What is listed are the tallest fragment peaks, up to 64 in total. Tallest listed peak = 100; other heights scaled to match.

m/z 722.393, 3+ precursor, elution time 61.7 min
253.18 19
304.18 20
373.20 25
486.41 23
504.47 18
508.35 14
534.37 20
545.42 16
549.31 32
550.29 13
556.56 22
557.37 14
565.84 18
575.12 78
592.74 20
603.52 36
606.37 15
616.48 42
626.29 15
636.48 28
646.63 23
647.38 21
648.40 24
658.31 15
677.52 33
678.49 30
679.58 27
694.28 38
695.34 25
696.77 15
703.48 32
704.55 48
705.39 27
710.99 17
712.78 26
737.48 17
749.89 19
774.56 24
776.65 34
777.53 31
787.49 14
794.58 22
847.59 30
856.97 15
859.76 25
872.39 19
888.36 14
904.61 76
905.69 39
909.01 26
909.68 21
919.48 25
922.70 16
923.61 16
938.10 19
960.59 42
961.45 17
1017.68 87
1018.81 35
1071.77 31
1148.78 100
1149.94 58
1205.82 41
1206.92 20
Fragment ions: 534.37: y4, 794.58: y6, 922.70: y7, 1205.82: y10, 603.52: y10^2, 774.56: y14^2, 888.36: y16^2, 592.74: y16^3, 504.47: b4, 776.65: b7, 847.59: b8, 960.59: b9, 486.41: b4-H2O, 677.52: b13-H2O^2, 961.45: b9 isotope, 1206.92: y10 isotope
ID: YKVLNASAIPEGQFIDSK(cam)K
How sure: tentative, 45%
Runners-up: YKVLNASAIPEGQFID(cam)SKK - speculative, 20%; none of these - speculative, 35%
Neutral mass: 2164.157 Da

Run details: Organism: Mus musculus. Proteomic study of mouse soleus muscle under altered gravity (spaceflight, hypergravity and hindlimb unloading) to find gravity-responsive proteins linked to muscle and bone loss. Muscles from male C57BL/6J mice were analysed against matched controls, and soluble and insoluble protein fractions appear to have been measured separately. Peptides were produced with trypsin as the protease. The fragmentation method was CID, and the measurements were made on LTQ Orbitrap Elite. Fragment masses are of low resolution, good to about 0.5 m/z.